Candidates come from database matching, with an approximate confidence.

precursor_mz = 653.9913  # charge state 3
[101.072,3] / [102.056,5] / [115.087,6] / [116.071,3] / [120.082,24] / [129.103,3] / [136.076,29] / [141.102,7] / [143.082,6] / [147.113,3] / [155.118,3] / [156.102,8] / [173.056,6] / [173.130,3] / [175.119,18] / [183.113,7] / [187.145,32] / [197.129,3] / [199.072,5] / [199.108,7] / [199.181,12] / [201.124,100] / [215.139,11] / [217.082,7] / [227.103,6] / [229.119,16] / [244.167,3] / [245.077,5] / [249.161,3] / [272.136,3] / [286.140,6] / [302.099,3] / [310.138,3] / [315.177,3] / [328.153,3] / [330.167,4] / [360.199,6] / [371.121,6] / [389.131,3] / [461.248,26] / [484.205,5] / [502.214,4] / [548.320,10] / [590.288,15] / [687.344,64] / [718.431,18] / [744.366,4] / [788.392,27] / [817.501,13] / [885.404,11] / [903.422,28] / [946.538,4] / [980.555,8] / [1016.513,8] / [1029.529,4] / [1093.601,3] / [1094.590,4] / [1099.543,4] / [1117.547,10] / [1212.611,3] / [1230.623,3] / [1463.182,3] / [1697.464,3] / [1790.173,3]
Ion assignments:
175.119 → y1
360.199 → y3
461.248 → y4
590.288 → y5
687.344 → y6
788.392 → y7
903.422 → y8
1016.513 → y9
1117.547 → y10
1230.623 → y11
229.119 → b2
286.140 → b3
272.136 → y2-NH3
885.404 → y8-H2O
1099.543 → y10-H2O
201.124 → a2
173.056 → internal-GD
187.145 → internal-LT-CO
197.129 → internal-LT-H2O
199.072 → internal-ES-H2O
199.108 → internal-TP
215.139 → internal-LT
217.082 → internal-ES
227.103 → internal-PE
245.077 → internal-DE
302.099 → internal-GDE
310.138 → internal-TPE-H2O
328.153 → internal-TPE
330.167 → internal-ESI
389.131 → internal-GDES
102.056 → immonium E
Proposed peptide: DIGDESILTIDTPETANR (prob. 99%)
Modifications: none | Molecular formula: C81H134N22O34 | Calculated monoisotopic mass: 1958.9433 Da | Precursor error: +4.5 ppm | Measured neutral mass: 1958.952 Da

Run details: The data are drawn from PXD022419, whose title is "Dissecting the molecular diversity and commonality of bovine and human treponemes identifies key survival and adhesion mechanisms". Sample details: organism: Treponema sp. T19; material: cell pellet. Proteins were subjected to digestion with trypsin. Acquisition was done on Q Exactive.